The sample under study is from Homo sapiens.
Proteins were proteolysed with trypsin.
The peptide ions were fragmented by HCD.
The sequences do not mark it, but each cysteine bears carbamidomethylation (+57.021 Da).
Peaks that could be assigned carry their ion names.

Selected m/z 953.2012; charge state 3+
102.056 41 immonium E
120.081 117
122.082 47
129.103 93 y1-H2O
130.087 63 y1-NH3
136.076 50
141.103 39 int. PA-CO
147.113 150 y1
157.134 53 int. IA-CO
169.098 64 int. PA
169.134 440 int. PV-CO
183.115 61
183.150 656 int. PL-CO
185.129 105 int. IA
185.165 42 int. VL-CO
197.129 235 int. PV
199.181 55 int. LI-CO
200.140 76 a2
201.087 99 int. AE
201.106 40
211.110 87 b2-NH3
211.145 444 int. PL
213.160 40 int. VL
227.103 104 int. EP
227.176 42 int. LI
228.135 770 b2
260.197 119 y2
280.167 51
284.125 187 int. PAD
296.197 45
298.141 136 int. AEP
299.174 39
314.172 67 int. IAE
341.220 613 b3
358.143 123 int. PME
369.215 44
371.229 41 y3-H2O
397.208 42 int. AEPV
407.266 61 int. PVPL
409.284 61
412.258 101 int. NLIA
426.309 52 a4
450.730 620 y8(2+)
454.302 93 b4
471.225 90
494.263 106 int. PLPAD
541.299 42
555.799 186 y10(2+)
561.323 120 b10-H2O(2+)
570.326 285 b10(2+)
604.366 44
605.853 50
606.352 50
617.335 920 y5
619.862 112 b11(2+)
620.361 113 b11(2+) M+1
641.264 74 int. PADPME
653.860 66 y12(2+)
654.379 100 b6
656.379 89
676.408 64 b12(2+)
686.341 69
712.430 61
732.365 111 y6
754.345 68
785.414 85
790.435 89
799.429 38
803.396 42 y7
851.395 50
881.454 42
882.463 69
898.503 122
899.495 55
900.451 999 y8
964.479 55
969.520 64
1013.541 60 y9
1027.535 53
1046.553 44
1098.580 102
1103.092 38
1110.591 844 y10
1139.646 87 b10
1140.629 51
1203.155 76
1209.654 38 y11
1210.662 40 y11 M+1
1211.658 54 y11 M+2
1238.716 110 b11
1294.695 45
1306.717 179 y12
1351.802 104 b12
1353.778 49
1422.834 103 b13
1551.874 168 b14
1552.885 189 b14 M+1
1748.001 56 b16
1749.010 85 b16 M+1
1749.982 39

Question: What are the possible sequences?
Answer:
  LNLIAELESRVLAEPVPLPADPMELK (almost certain)

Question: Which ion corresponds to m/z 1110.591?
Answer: Identity of m/z 1110.591: y10 - the last 10 residues (PLPADPMELK), charge 1+.

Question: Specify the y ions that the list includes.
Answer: y1, y2, y5, y6, y7, y8, y9, y10, y11 and y12.